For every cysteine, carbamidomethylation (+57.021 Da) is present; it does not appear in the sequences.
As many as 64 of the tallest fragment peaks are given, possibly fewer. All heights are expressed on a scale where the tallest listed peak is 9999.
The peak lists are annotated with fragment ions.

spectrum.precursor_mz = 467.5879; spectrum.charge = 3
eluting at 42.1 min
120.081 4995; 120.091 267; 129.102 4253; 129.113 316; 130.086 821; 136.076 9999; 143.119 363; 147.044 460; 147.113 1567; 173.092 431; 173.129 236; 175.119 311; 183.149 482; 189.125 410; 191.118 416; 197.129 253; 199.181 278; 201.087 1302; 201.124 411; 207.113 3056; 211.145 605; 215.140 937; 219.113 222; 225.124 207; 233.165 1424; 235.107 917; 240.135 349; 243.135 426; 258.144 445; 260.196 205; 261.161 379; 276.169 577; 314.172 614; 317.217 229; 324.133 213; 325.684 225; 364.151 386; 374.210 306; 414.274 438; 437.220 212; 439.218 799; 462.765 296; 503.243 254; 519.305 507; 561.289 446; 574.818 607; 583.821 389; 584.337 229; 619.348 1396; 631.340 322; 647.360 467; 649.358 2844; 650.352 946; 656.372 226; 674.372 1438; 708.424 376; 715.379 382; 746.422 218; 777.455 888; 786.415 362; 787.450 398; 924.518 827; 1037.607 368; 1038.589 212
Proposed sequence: unknown
Measured neutral mass: 1399.742 Da

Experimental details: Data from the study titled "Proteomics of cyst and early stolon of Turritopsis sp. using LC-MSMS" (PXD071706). The sample: organism: Turritopsis sp; material: cyst; treatment: mechanical injury. The peptides result from digestion with trypsin. How were the spectra acquired? On LTQ Orbitrap, using HCD.